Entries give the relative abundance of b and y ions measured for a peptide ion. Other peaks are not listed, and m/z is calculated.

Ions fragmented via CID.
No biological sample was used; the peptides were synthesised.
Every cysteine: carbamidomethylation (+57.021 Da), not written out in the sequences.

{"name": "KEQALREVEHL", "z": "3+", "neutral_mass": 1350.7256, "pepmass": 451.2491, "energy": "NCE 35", "data": [[132.102, 0.020, "y1"], [258.145, 0.010, "b2"], [269.161, 0.080, "y2"], [363.716, 0.020, "b6^2+"], [386.203, 0.020, "b3"], [391.711, 0.010, "y6^2+"], [398.203, 0.170, "y3"], [428.238, 0.030, "b7^2+"], [477.772, 0.020, "b8^2+"], [483.772, 0.060, "y8^2+"], [497.272, 0.020, "y4"], [542.293, 0.290, "b9^2+"], [547.801, 0.300, "y9^2+"], [610.823, 1.000, "b10^2+"], [612.323, 0.860, "y10^2+"], [626.314, 0.030, "y5"]]}

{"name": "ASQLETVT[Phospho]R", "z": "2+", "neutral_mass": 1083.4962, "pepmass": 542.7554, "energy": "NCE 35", "data": [[159.076, 0.020, "b2"], [175.119, 0.360, "y1"], [287.135, 0.310, "b3"], [343.149, 0.050, "y5^2+"], [356.133, 0.140, "y2"], [399.691, 0.040, "y6^2+"], [400.219, 0.410, "b4"], [455.201, 0.910, "y3"], [463.721, 0.940, "y7^2+"], [507.237, 0.510, "y8^2+"], [529.262, 0.310, "b5"], [556.249, 0.410, "y4"], [630.309, 0.020, "b6"], [685.292, 0.700, "y5"], [729.378, 0.300, "b7"], [798.376, 1.000, "y6"], [910.392, 0.160, "b8"], [926.434, 0.040, "y7"]]}

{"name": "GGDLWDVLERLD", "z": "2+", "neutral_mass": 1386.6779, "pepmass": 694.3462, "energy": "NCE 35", "data": [[230.077, 0.010, "b3"], [247.129, 0.050, "y2"], [343.161, 0.060, "b4"], [403.230, 0.180, "y3"], [529.241, 0.160, "b5"], [532.273, 0.240, "y4"], [571.285, 1.000, "b10^2+"], [579.811, 0.030, "y9^2+"], [627.828, 0.750, "b11^2+"], [637.325, 0.030, "y10^2+"], [644.267, 0.110, "b6"], [645.357, 0.350, "y5"], [665.836, 0.030, "y11^2+"], [743.336, 0.210, "b7"], [744.425, 0.180, "y6"], [856.420, 0.150, "b8"], [859.452, 0.310, "y7"], [985.463, 0.160, "b9"], [1045.531, 0.180, "y8"], [1141.564, 0.290, "b10"]]}

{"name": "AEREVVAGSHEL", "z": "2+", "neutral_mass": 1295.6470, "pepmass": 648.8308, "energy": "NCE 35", "data": [[261.145, 0.020, "y2"], [398.203, 0.120, "y3"], [485.235, 0.030, "y4"], [486.231, 0.040, "b4"], [518.762, 0.440, "b10^2+"], [542.257, 0.110, "y5"], [548.791, 0.120, "y10^2+"], [583.283, 1.000, "b11^2+"], [585.299, 0.140, "b5"], [613.294, 0.190, "y6"], [684.367, 0.210, "b6"], [712.362, 0.060, "y7"], [755.405, 0.160, "b7"], [811.431, 0.010, "y8"], [812.426, 0.090, "b8"], [899.458, 0.210, "b9"], [940.473, 0.020, "y9"], [1036.517, 0.070, "b10"]]}

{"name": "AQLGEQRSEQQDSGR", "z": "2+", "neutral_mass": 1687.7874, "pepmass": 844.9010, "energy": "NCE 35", "data": [[313.187, 0.010, "b3"], [319.172, 0.750, "y3"], [434.199, 0.050, "y4"], [499.251, 0.020, "b5"], [531.750, 0.050, "y9^2+"], [562.258, 0.040, "y5"], [564.276, 0.020, "b10^2+"], [595.779, 0.600, "y10^2+"], [627.310, 0.030, "b6"], [628.305, 0.020, "b11^2+"], [660.300, 0.020, "y11^2+"], [688.811, 0.060, "y12^2+"], [690.317, 0.260, "y6"], [729.334, 0.040, "b13^2+"], [745.353, 0.130, "y13^2+"], [783.411, 0.150, "b7"], [809.382, 0.060, "y14^2+"], [819.359, 0.150, "y7"], [870.443, 0.050, "b8"], [906.391, 0.230, "y8"], [999.485, 0.320, "b9"], [1127.544, 0.090, "b10"], [1190.551, 0.010, "y10"], [1255.603, 0.070, "b11"], [1370.630, 1.000, "b12"], [1514.683, 0.040, "b14"]]}